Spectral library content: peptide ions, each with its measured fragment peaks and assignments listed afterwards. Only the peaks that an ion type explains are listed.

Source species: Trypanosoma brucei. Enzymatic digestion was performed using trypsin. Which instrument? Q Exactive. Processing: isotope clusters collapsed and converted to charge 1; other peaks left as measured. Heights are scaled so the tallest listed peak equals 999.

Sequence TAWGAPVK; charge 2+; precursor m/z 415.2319
129.103 166 y1-H2O+
130.087 120 y1-NH3+
145.097 999 a2+
147.113 258 y1+
159.092 446 imm W
169.098 30 internal-AP
169.134 113 internal-PV-CO
173.092 286 b2+
197.129 87 internal-PV
226.119 59 internal-GAP
230.130 28 internal-AW-CO
244.108 44 internal-WG
246.181 42 y2+
258.123 23 internal-AW
315.147 59 internal-AWG
325.226 34 y3-H2O+
343.234 535 y3+
471.293 466 y5+
640.346 427 y6-NH3+
657.373 791 y6+
728.411 71 y7+
Est. probability: 0.99

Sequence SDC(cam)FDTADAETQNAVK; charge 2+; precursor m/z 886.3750
129.103 151 y1-H2O+
130.087 131 y1-NH3+
133.043 937 imm C(cam)
147.113 427 y1+
175.071 73 a2+
203.068 70 b2+
317.219 74 y3+
363.098 801 b3+
423.134 413 internal-DC(cam)F
431.260 323 y4+
660.366 456 y6+
789.411 262 y7+
860.443 662 y8+
975.474 999 y9+
1046.512 839 y10+
1147.552 181 y11+
1262.594 781 y12+
1409.635 85 y13+
Est. probability: 0.99

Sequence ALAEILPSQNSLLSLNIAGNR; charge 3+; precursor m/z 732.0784
101.071 161 imm Q
102.056 71 imm E
157.134 252 a2+
173.129 325 internal-SL-CO
175.119 301 y1+
185.128 353 b2+
199.181 115 internal-IL-CO
201.086 174 internal-AE
201.124 290 internal-SL
211.144 86 internal-LP
227.176 95 internal-IL
228.134 152 internal-LN
243.134 77 internal-EI
256.166 205 b3+
295.140 86 internal-PSQ-H2O
313.152 80 internal-PSQ
314.170 428 internal-LAE
341.219 116 internal-LNI
346.184 285 y3+
385.208 546 b4+
417.220 522 y4+
427.194 132 internal-PSQN
427.255 80 internal-LAEI
470.298 91 a5+
498.293 469 b5+
514.225 182 internal-PSQNS
530.307 162 y5+
611.375 186 b6+
627.310 131 internal-PSQNSL
644.347 565 y6+
757.434 268 y7+
792.436 181 y15++
844.465 999 y8+
957.551 798 y9+
Est. probability: 0.99

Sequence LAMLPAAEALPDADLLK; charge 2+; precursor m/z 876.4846
104.054 404 imm M
129.103 42 y1-H2O+
130.086 50 y1-NH3+
141.102 70 internal-PA-CO
147.113 50 y1+
157.133 70 a2+
169.097 139 internal-PA
185.129 489 b2+
240.135 58 internal-PAA
272.122 34 internal-AAE
316.170 629 b3+
399.150 52 internal-PDAD
440.216 80 internal-PAAEA
512.235 34 internal-PDADL
553.297 196 internal-PAAEAL
559.348 70 y5+
625.321 40 internal-PDADLL
771.426 761 y7+
884.505 128 y8+
955.537 161 y9+
1084.587 69 y10+
1155.607 206 y11+
1226.651 77 y12+
1323.715 999 y13+
Est. probability: 0.99